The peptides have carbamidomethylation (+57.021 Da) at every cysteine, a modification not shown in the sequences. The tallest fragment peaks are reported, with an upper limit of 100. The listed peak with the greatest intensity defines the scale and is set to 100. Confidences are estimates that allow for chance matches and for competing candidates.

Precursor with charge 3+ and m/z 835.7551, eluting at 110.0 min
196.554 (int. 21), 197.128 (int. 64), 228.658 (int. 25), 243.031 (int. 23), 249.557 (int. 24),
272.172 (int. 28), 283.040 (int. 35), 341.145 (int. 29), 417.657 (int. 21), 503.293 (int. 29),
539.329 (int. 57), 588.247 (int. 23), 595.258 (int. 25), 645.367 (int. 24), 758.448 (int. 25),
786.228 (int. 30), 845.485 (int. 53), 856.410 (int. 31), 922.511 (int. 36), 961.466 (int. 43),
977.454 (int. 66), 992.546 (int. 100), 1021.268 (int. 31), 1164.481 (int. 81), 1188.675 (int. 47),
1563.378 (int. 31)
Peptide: VFKEDATADPDQPVFSLAAQVTR
Confidence in the match: 0.90
Calculated monoisotopic mass: 2504.2547 Da
Precursor error: -4.5 ppm
Matched intensity: 37%
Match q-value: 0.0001
Protein match: Probable cytosolic iron-sulfur protein assembly protein CIAO1 (CIAO1, A0A671XZ00)
Position in protein: 272-294
Stretches of unproven order: V1-D9, P10-Q12, P13-V14, Q20-R23
Peak annotations:
y9	992.546
b9	977.454
y8	845.485
y11	1188.675
int. PDQ	341.145
y4	503.293
y7	758.448
y6	645.367

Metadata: The biological material was derived from Sparus aurata. Enzyme used for proteolysis: trypsin. The instrument in this experiment was Q Exactive.